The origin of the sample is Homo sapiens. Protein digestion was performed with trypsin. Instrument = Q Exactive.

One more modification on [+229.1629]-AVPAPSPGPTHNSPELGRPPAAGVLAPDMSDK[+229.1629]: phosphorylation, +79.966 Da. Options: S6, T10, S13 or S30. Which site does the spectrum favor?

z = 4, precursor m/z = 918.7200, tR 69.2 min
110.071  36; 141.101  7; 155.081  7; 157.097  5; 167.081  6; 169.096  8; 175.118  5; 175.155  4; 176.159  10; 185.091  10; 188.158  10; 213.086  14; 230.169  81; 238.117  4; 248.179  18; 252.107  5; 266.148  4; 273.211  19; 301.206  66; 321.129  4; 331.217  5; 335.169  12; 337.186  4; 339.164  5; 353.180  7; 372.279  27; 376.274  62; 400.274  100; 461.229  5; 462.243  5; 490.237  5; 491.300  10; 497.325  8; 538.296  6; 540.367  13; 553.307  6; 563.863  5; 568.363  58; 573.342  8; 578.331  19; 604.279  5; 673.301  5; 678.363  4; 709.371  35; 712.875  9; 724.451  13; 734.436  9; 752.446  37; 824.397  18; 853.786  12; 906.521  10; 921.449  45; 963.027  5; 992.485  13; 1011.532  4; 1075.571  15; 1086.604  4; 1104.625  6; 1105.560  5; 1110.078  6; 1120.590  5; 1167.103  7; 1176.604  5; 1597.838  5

The site is S13, that is, [+229.1629]-AVPAPSPGPTHNS[+79.9663]PELGRPPAAGVLAPDMSDK[+229.1629]. The fragment evidence, b12^2 at 678.363 and b10 at 1104.625, agrees with S13 but not with T10. b6 at 752.446, b8 at 906.521 and b10 at 1104.625 can be explained by S13 but not by S6. Take y3 at 578.331, y4 at 709.371 and y6 at 921.449: this evidence fits S13 and not S30.

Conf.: confident
Ions assigned:
376.274: y1
491.300: y2
578.331: y3
709.371: y4
824.397: y5
921.449: y6
461.229: y6^2
992.485: y7
1105.560: y8
1597.838: y14
1075.571: y19^2
301.206: b1
400.274: b2
497.325: b3
568.363: b4
752.446: b6
906.521: b8
1104.625: b10
678.363: b12^2
1110.078: y20-H3PO4^2
1167.103: y21-H3PO4^2
734.436: b6-H2O
1086.604: b10-H2O
712.875: b13-H3PO4^2
273.211: a1
372.279: a2
540.367: a4
724.451: a6
141.101: PA-CO internal
155.081: PG internal
157.097: GV internal
167.081: PS-H2O internal
169.096: PA internal
185.091: PS internal
213.086: PD internal
252.107: HN internal
266.148: PAP internal
337.186: PPAA internal
339.164: PSPG internal
353.180: PAPS internal
490.237: PGPTH internal
553.307: PELGR internal
604.279: PGPTHN internal
110.071: immonium H
230.169: tag ion